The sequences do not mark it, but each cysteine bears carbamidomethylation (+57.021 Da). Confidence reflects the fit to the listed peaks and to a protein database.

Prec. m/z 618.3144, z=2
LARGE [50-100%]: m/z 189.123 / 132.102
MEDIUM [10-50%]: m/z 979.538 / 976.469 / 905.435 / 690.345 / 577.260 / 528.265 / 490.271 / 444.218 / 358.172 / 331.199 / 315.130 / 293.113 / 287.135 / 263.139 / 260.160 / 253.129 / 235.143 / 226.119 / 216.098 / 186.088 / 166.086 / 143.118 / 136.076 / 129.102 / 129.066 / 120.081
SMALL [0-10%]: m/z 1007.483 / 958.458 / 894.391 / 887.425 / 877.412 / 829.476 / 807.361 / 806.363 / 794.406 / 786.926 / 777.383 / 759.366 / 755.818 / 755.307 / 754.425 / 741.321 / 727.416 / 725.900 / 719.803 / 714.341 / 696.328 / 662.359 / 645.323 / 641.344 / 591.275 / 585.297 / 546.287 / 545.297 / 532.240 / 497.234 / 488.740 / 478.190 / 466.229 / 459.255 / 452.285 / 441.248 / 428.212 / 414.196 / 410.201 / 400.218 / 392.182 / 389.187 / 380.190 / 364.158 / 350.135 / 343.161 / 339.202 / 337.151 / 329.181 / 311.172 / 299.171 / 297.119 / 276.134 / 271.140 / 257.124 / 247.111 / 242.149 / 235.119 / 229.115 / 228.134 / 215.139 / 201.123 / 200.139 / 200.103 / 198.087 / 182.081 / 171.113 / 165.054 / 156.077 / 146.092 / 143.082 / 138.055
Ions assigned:
y1 +L: 132.10
y2 +G: 189.12
y3 +A: 260.16
y4 +A: 331.20
y5 +Q: 459.26
y6 +S: 546.29
b2 +VY: 263.14
b3 +E: 392.18
b5 +GQ: 577.26
b6 +L: 690.35
b7 +S: 777.38
b8 +Q: 905.44
b9 +A: 976.47
y2-H2O: 171.11
y3-H2O: 242.15
b7-H2O: 759.37
b8-H2O: 887.43
b9-H2O: 958.46
a2: 235.14
int AAG: 200.10
int QAA: 271.14
int SQA: 287.14
int EGQ-H2O: 297.12
int GQL: 299.17
int QLS-H2O: 311.17
int EGQ: 315.13
int QLS: 329.18
int YEG: 350.14
int SQAA: 358.17
int LSQA: 400.22
int EGQL: 428.21
int YEGQ: 478.19
imm Y: 136.08
Ranking: {"VYEGQLSQAAGL": "99%"}
Mods: none
Molecular formula: C54H86N14O19
Theoretical neutral mass: 1234.6194 Da
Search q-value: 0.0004
Organism: Homo sapiens
Neutral mass: 1234.614 Da
Order not shown by the fragments: V1-Y2, G4-Q5

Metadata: Source organism: Homo sapiens. The sample: strain: HEK 293T; extract: chymotrypsin digest. Proteins were digested with chymotrypsin. The mass spectrometer used was Q Exactive, with HCD as the fragmentation method.